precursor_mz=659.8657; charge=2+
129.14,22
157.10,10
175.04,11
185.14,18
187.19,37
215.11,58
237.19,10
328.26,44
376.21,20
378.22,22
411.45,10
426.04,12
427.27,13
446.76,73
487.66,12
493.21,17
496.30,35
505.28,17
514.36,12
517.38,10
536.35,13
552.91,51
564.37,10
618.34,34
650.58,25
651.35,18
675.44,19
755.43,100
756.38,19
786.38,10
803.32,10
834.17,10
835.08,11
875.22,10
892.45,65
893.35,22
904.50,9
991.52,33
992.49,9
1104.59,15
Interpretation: TIIVHHLENSR
Estimated probability: 0.99
Mods: none
Molecular formula: C57H95N19O17
Calculated monoisotopic mass: 1317.7153 Da
Precursor mass error: +1.1 ppm
Measured neutral mass: 1317.717 Da
Order taken from the database: T1-I2, N9-S10
Peak assignments:
129.14,22 n/a
157.10,10 y1-H2O
175.04,11 y1
185.14,18 n/a
187.19,37 a2
215.11,58 b2
237.19,10 n/a
328.26,44 b3
376.21,20 y3
378.22,22 y6++
411.45,10 n/a
426.04,12 n/a
427.27,13 b4
446.76,73 y7++
487.66,12 n/a
493.21,17 n/a
496.30,35 y8++
505.28,17 y4
514.36,12 n/a
517.38,10 n/a
536.35,13 a5
552.91,51 y9++
564.37,10 b5
618.34,34 y5
650.58,25 n/a
651.35,18 n/a
675.44,19 n/a
755.43,100 y6
756.38,19 y6 13C
786.38,10 n/a
803.32,10 n/a
834.17,10 n/a
835.08,11 n/a
875.22,10 n/a
892.45,65 y7
893.35,22 y7 13C
904.50,9 n/a
991.52,33 y8
992.49,9 y8 13C
1104.59,15 y9

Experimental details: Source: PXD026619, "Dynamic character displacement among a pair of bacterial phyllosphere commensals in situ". Species listed for the study: Rhizobium sp. Leaf68 and Sphingomonas sp. Leaf257. Enzyme used for proteolysis: trypsin. The spectra come from Orbitrap Fusion, and fragmentation was by HCD. MS2 resolution: low (0.5 m/z tolerance).